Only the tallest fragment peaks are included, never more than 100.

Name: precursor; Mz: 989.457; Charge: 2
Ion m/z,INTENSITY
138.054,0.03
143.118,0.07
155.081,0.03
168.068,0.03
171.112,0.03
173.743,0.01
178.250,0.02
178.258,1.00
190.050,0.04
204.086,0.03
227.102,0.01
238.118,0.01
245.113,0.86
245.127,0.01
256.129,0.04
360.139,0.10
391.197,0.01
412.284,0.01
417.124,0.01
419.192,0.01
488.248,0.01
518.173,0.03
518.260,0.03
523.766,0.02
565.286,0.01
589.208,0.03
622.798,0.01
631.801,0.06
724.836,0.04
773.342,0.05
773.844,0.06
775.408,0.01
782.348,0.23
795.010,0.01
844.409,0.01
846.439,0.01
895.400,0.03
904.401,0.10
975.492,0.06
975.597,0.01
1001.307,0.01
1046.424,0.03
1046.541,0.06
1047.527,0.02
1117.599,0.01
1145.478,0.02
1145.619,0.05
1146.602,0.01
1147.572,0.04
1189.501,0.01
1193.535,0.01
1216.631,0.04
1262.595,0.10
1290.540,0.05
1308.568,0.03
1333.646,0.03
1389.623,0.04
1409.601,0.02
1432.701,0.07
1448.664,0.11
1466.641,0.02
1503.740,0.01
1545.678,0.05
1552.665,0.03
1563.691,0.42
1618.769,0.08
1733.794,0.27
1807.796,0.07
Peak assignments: 245.113 y2 +PE, 360.139 y3 +D, 1189.501 y11, 1290.540 y12 +T, 1552.665 y14 +YV, 1807.796 y17 +PGT, 904.401 y17^2, 171.112 b2 +AV, 1216.631 b12, 1432.701 b14 +TD, 1503.740 b15 +A, 1618.769 b16 +D, 1733.794 b17 +D, 227.102 y2-18, 895.400 y17-18^2, 143.118 a2, 238.118 internal PGT-18, 256.129 internal PGT, 417.124 internal DADD, 419.192 internal PGTY, 518.260 internal PGTYV
Interpretation: AVPGTYVTRAEATDADDPE - confident
Modifications: none
Molecular formula: C83H128N22O34
Calculated monoisotopic mass: 1976.8963 Da
Bonds covered: 9 of 18
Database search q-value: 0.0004
Protein match: Cadherin-15 (CDH15, P55291)
Location: 165-183
Protein's organism: Homo sapiens
Observed mass: 1976.899 Da

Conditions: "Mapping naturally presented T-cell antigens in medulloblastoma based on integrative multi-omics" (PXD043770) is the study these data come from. Sample origin: Homo sapiens. Experimental condition: material: brain tumor tissue; clinical group: medulloblastoma; extract: HLA class II immunoprecipitation (Tü39 and L243). Was there a digestion step? No, the peptides were measured without protease treatment. Fragmentation: HCD; instrument: Orbitrap Fusion Lumos.